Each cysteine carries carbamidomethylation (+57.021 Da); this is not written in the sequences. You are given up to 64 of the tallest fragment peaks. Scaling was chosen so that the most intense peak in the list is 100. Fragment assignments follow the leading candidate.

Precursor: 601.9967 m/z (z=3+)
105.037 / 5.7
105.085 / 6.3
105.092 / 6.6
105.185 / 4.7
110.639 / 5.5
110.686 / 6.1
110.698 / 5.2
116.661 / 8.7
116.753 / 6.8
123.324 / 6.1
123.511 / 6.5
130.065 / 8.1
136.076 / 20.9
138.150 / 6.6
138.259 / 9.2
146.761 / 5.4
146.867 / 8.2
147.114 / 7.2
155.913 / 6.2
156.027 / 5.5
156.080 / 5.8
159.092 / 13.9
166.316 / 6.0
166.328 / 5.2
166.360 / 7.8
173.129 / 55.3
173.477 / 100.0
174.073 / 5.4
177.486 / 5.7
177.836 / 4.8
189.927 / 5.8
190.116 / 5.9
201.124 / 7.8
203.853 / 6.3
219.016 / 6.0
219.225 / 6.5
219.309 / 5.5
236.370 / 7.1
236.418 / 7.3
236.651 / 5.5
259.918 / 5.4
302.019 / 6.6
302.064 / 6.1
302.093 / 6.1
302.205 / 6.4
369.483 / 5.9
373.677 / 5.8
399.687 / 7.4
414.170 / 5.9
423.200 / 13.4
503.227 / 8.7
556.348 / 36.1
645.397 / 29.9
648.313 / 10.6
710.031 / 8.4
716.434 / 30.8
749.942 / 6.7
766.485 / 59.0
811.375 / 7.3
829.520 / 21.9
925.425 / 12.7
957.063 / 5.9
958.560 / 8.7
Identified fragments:
mz,ion
766.485,y7
556.348,y5
136.076,Y immonium
423.200,b4
925.425,b9
648.313,b7
503.227,b5-NH3
201.124,y2-NH3
811.375,b8
147.114,y1
156.027,b2-NH3
Peptide: N[Deamidated]GHIPGAYNIPLPQLAK [85%]
Elemental formula: C83H130N22O23
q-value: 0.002
Taxon: Nitratidesulfovibrio vulgaris
Neutral mass: 1802.968 Da
Order taken from the database: N1-I4, P5-A7, P11-L12, P13-A16

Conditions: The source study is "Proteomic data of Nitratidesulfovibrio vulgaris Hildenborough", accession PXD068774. Species of origin: Nitratidesulfovibrio vulgaris str. Hildenborough. Experimental condition: strain: Hildenborough DSM 644; material: whole cell pellet; treatment: no sulfamethoxazole; dose: 0 µM; medium: hydrogen, acetate, sulfate; time: day 31, late stationary phase; extract: tryptic digest of crude extract. For digestion, trypsin was used. Spectra were acquired by HCD fragmentation; the instrument was Orbitrap Fusion.